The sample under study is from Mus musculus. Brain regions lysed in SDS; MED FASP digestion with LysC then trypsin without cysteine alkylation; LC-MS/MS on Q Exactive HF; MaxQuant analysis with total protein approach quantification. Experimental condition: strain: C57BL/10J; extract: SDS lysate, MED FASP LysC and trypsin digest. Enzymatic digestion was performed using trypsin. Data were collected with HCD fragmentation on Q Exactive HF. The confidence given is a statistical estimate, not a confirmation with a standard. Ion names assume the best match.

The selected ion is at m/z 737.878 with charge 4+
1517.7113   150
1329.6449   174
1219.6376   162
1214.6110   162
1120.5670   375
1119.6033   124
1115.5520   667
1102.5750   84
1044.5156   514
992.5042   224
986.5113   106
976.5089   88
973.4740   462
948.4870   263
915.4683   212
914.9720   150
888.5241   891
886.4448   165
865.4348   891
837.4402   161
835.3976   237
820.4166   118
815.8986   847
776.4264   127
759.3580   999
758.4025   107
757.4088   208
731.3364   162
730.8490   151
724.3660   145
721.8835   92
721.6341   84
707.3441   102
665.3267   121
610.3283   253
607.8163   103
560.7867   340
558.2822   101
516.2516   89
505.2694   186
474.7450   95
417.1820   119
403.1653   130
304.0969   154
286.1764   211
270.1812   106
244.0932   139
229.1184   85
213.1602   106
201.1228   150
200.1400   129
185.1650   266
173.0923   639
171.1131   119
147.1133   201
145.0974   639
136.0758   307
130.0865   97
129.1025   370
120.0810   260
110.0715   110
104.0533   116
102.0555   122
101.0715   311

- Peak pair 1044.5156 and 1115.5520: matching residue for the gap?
  Here the gap is 71.0364, a match for alanine (A) with its residue mass of 71.0371.

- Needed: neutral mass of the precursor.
  Neutral mass = 4 × (m/z − 1.00728) = 2947.483 Da.

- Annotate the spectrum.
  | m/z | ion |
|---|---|
| 147.1133 | y1 |
| 610.3283 | y5 |
| 757.4088 | y6 |
| 886.4448 | y7 |
| 973.4740 | y8 |
| 1044.5156 | y9 |
| 1115.5520 | y10 |
| 558.2822 | y10^2+ |
| 1214.6110 | y11 |
| 607.8163 | y11^2+ |
| 1329.6449 | y12 |
| 665.3267 | y12^2+ |
| 730.8490 | y13^2+ |
| 1517.7113 | y14 |
| 759.3580 | y14^2+ |
| 815.8986 | y15^2+ |
| 865.4348 | y16^2+ |
| 914.9720 | y17^2+ |
| 173.0923 | b2 |
| 286.1764 | b3 |
| 776.4264 | b8 |
| 992.5042 | b10 |
| 1120.5670 | b11 |
| 560.7867 | b11^2+ |
| 1219.6376 | b12 |
| 129.1025 | y1-18 |
| 130.0865 | y1-17 |
| 145.0974 | a2 |
| 171.1131 | IG internal |
| 185.1650 | VI-28 internal |
| 200.1400 | AK internal |
| 213.1602 | VI internal |
| 244.0932 | DQ internal |
| 270.1812 | VIG internal |
| 304.0969 | GMD internal |
| 403.1653 | GMDV internal |
| 417.1820 | IGMD internal |
| 101.0715 | Q immonium |
| 102.0555 | E immonium |
| 104.0533 | M immonium |
| 120.0810 | F immonium |
| 136.0758 | Y immonium |
| 915.4683 | y17^2+ isotope |

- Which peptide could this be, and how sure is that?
  TAIAKAGYTDQVVIGMDVAASEFYRSGK (99%)

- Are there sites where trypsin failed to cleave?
  2 (after K5 and R25).

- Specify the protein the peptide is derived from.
  Alpha-enolase (Eno1, P17182), residues 229 to 256.